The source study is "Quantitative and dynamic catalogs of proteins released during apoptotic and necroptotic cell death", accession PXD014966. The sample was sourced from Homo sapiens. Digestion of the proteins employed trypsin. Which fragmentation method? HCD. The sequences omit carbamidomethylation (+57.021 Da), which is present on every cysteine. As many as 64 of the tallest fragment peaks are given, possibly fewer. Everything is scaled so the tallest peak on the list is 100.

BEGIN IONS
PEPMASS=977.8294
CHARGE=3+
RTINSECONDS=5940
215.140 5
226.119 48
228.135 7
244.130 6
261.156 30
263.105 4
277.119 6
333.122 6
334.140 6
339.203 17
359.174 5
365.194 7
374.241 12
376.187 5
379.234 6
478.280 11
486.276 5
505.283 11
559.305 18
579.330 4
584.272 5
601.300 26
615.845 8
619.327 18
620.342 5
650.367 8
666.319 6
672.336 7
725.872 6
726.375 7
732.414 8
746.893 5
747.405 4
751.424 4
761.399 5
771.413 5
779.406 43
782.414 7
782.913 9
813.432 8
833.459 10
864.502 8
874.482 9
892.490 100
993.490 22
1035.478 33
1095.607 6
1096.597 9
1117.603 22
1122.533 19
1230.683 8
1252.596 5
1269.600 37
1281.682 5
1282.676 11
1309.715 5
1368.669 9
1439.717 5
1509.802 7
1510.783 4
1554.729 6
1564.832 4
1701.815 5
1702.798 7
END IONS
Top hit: LGGHITAEIPQIFDAVFECTLNMINK - secure
PTMs: only the fixed ones
Molecular formula: C131H207N33O39S2
Theoretical neutral mass: 2930.4670 Da
Mass error: -0.2 ppm
Intensity explained: 79%
Backbone bonds with an ion: 21 of 25
Taxon: Homo sapiens
Observed mass: 2930.466 Da
Fragment assignments: internal IT at 215.140, internal PQ at 226.119, b3 at 228.135, y2-NH3 at 244.130, y2 at 261.156, internal FD at 263.105, internal FE at 277.119, internal FDA at 334.140, internal IPQ at 339.203, internal LNM at 359.174, b4 at 365.194, y3 at 374.241, internal IFD at 376.187, b5 at 478.280, b10-H2O++ at 486.276, y4 at 505.283, b11++ at 559.305, b6 at 579.330, internal PQIFD at 601.300, b12++ at 615.845, y5 at 619.327, b7 at 650.367, internal PQIFDA at 672.336, y6 at 732.414, b14++ at 746.893, b8-H2O at 761.399, b8 at 779.406, b15++ at 782.414, b15++ isotope at 782.913, y7 at 833.459, a9 at 864.502, b9-H2O at 874.482, b9 at 892.490, y8 at 993.490, b11 at 1117.603, y9 at 1122.533, b12 at 1230.683, y10 at 1269.600, y11 at 1368.669, y12 at 1439.717, y13 at 1554.729, y14 at 1701.815